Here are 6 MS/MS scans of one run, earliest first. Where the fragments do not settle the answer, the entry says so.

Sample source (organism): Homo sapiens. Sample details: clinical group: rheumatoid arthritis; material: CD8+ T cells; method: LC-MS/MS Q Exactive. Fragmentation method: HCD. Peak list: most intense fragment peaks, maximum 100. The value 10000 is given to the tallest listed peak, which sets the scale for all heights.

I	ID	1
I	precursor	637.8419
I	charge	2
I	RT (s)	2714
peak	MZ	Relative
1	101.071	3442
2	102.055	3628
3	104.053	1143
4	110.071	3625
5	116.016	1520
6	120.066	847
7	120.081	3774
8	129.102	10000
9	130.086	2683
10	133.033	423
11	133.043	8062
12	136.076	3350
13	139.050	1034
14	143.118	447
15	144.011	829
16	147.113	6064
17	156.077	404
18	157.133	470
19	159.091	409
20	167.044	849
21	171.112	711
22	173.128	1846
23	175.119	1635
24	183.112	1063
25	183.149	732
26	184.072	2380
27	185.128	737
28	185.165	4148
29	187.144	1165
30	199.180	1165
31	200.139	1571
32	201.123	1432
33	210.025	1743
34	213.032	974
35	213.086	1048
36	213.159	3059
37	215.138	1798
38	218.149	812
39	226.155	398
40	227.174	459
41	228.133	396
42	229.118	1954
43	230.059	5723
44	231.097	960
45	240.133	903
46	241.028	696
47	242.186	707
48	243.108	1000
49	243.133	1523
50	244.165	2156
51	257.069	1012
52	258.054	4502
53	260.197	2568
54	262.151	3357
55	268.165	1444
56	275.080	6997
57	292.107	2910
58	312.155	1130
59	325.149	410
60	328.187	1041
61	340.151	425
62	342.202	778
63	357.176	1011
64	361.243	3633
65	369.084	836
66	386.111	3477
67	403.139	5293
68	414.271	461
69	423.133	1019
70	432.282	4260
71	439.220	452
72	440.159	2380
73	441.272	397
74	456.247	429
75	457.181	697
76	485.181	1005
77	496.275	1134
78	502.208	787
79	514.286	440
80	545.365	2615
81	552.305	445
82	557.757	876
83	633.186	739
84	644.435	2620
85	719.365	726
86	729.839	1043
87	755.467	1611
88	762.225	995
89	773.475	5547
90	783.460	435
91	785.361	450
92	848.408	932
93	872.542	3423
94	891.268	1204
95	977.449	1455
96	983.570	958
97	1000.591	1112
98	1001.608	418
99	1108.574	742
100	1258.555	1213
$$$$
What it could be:
1. C[Carbamidomethyl]NQVEVIATLK | firm
Mass error: -0.6 ppm
Protein match: Platelet basic protein (PPBP, P02775)
Precursor neutral mass: 1273.669 Da
Fragment annotation: 147.113 y1+; 260.197 y2+; 361.243 y3+; 432.282 y4+; 545.365 y5+; 644.435 y6+; 773.475 y7+; 872.542 y8+; 275.080 b2+; 403.139 b3+; 502.208 b4+; 129.102 y1-H2O+; 130.086 y1-NH3+; 242.186 y2-H2O+; 414.271 y4-H2O+; 755.467 y7-H2O+; 983.570 y9-NH3+; 257.069 b2-H2O+; 258.054 b2-NH3+; 386.111 b3-NH3+; 485.181 b4-NH3+; 133.043 a1+; 328.187 internal-VEV; 342.202 internal-EVI; 357.176 internal-QVE; 441.272 internal-VEVI; 456.247 internal-QVEV; 101.071 imm. Q; 102.055 imm. E

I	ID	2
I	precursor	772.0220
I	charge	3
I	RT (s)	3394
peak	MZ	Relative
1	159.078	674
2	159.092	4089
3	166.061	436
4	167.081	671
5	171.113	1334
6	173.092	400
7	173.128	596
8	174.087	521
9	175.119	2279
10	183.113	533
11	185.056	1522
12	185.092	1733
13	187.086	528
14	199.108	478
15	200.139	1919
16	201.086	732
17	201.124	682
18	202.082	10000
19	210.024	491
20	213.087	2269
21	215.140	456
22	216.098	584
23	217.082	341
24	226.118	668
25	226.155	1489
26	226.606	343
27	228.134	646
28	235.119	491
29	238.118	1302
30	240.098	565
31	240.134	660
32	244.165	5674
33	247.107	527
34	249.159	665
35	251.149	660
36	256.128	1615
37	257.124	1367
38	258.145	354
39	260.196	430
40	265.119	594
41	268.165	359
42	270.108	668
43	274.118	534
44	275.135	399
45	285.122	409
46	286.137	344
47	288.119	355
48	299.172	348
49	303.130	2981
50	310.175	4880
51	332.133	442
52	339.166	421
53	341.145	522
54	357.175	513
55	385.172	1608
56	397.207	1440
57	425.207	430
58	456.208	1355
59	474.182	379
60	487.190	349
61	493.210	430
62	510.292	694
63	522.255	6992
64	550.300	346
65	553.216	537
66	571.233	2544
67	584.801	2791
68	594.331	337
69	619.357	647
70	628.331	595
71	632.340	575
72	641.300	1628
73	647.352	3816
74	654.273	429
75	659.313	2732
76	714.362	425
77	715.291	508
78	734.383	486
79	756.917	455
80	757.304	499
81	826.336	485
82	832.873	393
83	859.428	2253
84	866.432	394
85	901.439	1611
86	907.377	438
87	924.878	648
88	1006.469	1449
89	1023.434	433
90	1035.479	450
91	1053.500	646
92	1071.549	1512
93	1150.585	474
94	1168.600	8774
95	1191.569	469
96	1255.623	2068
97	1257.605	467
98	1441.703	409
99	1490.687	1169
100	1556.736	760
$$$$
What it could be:
1. SNTPSAEADWSPGLELHPDYK | firm
Mass error: -4.7 ppm
Protein match: Deoxynucleoside triphosphate triphosphohydrolase SAMHD1 (SAMHD1, Q9Y3Z3)
Precursor neutral mass: 2313.044 Da
Fragment annotation: 310.175 y2+; 425.207 y3+; 522.255 y4+; 659.313 y5+; 901.439 y7+; 1071.549 y9+; 1168.600 y10+; 584.801 y10++; 1255.623 y11+; 1441.703 y12+; 1556.736 y13+; 1006.469 y18++; 202.082 b2+; 303.130 b3+; 641.300 y5-H2O+; 1150.585 y10-H2O+; 185.056 b2-NH3+; 285.122 b3-H2O+; 174.087 a2+; 275.135 a3+; 159.078 internal-SA; 167.081 internal-PS-H2O; 171.113 internal-GL; 173.092 internal-AE-CO; 185.092 internal-PS; 199.108 internal-TP; 201.086 internal-AE; 213.087 internal-PD; 216.098 internal-NT; 235.119 internal-HP; 238.118 internal-PSA-H2O; 251.149 internal-LH; 256.128 internal-PSA; 268.165 internal-PGL; 270.108 internal-SAE-H2O; 274.118 internal-WS; 288.119 internal-SAE; 357.175 internal-TPSA; 385.172 internal-PSAE; 397.207 internal-PGLE; 456.208 internal-PSAEA; 510.292 internal-PGLEL; 571.233 internal-PSAEAD; 647.352 internal-PGLELH; 159.092 imm. W

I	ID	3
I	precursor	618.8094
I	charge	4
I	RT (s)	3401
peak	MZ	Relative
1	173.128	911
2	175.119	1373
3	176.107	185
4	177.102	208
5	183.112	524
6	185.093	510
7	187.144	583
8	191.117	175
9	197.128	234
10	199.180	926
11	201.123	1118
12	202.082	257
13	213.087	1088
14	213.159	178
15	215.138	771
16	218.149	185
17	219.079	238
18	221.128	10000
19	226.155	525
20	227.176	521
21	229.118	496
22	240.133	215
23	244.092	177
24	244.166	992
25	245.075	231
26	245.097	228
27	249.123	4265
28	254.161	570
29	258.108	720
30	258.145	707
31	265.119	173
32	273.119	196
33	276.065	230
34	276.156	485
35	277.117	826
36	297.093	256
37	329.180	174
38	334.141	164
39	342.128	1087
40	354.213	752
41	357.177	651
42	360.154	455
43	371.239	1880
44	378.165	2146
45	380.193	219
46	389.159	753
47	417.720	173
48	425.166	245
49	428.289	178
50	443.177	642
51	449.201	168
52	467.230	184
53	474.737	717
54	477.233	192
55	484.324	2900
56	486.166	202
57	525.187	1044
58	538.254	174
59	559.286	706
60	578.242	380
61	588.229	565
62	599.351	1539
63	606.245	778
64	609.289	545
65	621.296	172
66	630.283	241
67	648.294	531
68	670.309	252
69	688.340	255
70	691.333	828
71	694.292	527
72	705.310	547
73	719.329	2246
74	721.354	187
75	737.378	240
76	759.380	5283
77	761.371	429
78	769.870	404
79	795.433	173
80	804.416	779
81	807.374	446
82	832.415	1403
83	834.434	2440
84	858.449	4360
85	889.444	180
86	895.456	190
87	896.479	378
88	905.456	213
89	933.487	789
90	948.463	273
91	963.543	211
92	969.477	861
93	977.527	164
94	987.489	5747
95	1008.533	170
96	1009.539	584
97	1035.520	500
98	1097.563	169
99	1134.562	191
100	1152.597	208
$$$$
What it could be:
1. WNHETQTLVKTFEVC[Carbamidomethyl]DLPVR | good
Mass error: -7.4 ppm
Protein match: Coatomer subunit beta' (COPB2, P35606)
Precursor neutral mass: 2471.208 Da
Fragment annotation: 175.119 y1+; 371.239 y3+; 484.324 y4+; 599.351 y5+; 759.380 y6+; 380.193 y6++; 858.449 y7+; 987.489 y8+; 1134.562 y9+; 354.213 y3-NH3+; 969.477 y8-H2O+; 360.154 internal-TFE-H2O; 378.165 internal-TFE; 477.233 internal-TFEV

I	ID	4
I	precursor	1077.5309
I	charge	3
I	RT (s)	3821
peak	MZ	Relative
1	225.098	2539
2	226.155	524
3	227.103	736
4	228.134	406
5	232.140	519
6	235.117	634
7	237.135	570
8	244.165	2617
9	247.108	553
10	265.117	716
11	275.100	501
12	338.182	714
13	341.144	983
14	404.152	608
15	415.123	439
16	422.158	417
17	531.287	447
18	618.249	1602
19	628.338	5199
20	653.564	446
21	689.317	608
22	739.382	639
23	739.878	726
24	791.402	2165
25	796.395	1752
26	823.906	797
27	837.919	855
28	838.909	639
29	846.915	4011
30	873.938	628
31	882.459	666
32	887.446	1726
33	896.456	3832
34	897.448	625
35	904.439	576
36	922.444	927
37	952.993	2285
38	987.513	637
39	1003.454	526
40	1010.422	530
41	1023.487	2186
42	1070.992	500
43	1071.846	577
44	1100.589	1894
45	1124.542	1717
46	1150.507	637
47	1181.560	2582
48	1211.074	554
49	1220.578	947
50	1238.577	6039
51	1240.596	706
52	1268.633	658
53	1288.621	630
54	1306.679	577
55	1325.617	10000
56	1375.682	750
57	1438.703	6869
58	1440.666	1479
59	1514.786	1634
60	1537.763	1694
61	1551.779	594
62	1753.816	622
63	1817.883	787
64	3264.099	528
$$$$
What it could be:
1. KC[Carbamidomethyl]DVDIRKDLYANTVLSGGTTMYPGIADR with an M+1 precursor | good
Precursor neutral mass: 3229.571 Da (M+1 peak)
Fragment annotation: 531.287 y5+; 628.338 y6+; 791.402 y7+; 922.444 y8+; 1023.487 y9+; 1124.542 y10+; 1181.560 y11+; 1238.577 y12+; 1325.617 y13+; 1438.703 y14+; 1537.763 y15+; 1306.679 y24++; 404.152 b3+; 618.249 b5+; 887.446 b7+; 739.382 b12++; 796.395 b13++; 846.915 b14++; 896.456 b15++; 952.993 b16++; 904.439 y8-H2O+; 1220.578 y12-H2O+; 837.919 b14-H2O++; 987.513 b17-H2O++; 739.878 b12++ iso1

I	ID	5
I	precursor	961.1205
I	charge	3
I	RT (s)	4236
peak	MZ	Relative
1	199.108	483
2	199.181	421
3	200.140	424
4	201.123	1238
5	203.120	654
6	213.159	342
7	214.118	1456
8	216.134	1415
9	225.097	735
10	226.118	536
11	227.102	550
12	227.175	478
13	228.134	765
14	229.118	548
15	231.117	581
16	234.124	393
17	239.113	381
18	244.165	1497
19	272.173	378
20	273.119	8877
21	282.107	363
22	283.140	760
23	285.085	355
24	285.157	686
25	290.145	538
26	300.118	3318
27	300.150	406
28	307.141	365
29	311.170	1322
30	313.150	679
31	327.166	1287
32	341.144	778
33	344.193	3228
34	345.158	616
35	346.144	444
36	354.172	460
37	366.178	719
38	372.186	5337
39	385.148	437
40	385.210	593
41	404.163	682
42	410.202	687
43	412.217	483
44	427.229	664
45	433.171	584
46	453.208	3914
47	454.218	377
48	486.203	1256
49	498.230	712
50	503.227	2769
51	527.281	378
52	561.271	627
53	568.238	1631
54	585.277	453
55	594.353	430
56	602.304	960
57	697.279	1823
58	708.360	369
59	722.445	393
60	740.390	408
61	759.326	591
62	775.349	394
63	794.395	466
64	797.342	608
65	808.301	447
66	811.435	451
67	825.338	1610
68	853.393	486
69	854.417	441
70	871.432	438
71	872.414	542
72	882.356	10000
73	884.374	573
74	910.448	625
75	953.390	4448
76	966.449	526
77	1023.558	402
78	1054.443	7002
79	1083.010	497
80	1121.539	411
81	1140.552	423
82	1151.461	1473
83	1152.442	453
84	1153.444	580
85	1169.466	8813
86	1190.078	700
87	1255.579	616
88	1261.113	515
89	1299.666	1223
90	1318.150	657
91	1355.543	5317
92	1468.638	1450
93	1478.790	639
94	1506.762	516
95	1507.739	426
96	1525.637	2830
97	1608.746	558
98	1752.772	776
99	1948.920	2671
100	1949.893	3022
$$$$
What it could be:
1. SANVMVDSKPVN[Deamidated]LGLWDTAGQEDYDR | tentative
2. SANVMVDSKPVNLGLWDTAGQEDYDR with an M+1 precursor | speculative
Deamidation and a 13C precursor both add about 1 Da.
Protein match: Ras-related C3 botulinum toxin substrate 2 (RAC2, P15153)
Precursor neutral mass: 2880.340 Da
Fragment annotation (first sequence): 290.145 y2+; 453.208 y3+; 568.238 y4+; 697.279 y5+; 825.338 y6+; 882.356 y7+; 953.390 y8+; 1054.443 y9+; 1169.466 y10+; 1355.543 y11+; 1468.638 y12+; 1525.637 y13+; 1949.893 y17+; 1083.010 y19++; 1190.078 y21++; 1255.579 y22++; 273.119 b3+; 372.186 b4+; 503.227 b5+; 602.304 b6+; 808.301 y6-NH3+; 404.163 y6-H2O++; 433.171 y7-NH3++; 1151.461 y10-H2O+; 1152.442 y10-NH3+; 966.449 y17-H2O++; 354.172 b4-H2O+; 486.203 b5-NH3+; 585.277 b6-NH3+; 344.193 a4+; 201.123 internal-N[Deamidated]L-CO; 203.120 internal-VM-CO; 214.118 internal-NV; 216.134 internal-SK; 229.118 internal-N[Deamidated]L; 231.117 internal-VM; 285.157 internal-ANV; 345.158 internal-NVM; 346.144 internal-MVD; 385.210 internal-VN[Deamidated]LG; 1153.444 y10-NH3+ iso1

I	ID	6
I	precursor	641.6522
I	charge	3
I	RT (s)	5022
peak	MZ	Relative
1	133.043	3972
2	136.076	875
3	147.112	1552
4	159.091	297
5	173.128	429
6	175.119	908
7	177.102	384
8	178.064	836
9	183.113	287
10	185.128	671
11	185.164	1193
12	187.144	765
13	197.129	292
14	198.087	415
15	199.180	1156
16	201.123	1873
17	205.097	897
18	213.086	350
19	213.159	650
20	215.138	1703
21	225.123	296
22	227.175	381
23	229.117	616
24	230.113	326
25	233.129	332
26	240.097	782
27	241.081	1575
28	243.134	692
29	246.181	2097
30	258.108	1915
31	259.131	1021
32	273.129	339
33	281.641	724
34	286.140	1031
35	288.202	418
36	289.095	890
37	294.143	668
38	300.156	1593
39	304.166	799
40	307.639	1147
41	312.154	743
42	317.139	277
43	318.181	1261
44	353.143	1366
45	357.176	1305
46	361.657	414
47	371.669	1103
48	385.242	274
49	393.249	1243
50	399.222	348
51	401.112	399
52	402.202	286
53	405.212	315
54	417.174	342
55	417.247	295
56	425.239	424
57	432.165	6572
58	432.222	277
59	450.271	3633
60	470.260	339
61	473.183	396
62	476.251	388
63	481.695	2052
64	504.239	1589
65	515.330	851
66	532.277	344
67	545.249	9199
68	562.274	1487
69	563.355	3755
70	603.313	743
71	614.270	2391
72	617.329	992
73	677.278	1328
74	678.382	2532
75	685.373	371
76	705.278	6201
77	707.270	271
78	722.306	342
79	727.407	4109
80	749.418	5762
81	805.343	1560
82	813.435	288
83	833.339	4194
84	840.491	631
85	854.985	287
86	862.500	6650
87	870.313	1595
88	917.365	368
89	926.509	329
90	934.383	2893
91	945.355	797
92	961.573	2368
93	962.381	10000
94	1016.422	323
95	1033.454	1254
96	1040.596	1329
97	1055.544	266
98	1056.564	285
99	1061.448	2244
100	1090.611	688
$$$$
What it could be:
1. RC[Carbamidomethyl]DLC[Carbamidomethyl]QEVLADIGFVK | firm
Mass error: -2.2 ppm
Protein match: LIM and senescent cell antigen-like-containing domain protein 1 (LIMS1, P48059)
Precursor neutral mass: 1921.935 Da
Fragment annotation: 147.112 y1+; 246.181 y2+; 393.249 y3+; 197.129 y3++; 450.271 y4+; 563.355 y5+; 678.382 y6+; 749.418 y7+; 862.500 y8+; 961.573 y9+; 1090.611 y10+; 317.139 b2+; 432.165 b3+; 545.249 b4+; 273.129 b4++; 705.278 b5+; 353.143 b5++; 833.339 b6+; 417.174 b6++; 962.381 b7+; 481.695 b7++; 1061.448 b8+; 945.355 b7-NH3+; 473.183 b7-NH3++; 805.343 a6+; 934.383 a7+; 1033.454 a8+; 177.102 internal-GF-CO; 185.128 internal-LA; 185.164 internal-VL-CO; 201.123 internal-DL-CO; 205.097 internal-GF; 213.159 internal-VL; 229.117 internal-DL; 230.113 internal-QE-CO; 240.097 internal-QE-H2O; 258.108 internal-QE; 286.140 internal-DIG; 289.095 internal-C[Carbamidomethyl]Q; 300.156 internal-LAD; 304.166 internal-GFV; 318.181 internal-IGF; 357.176 internal-QEV; 399.222 internal-VLAD; 417.247 internal-IGFV; 470.260 internal-QEVL; 133.043 imm. C(cam)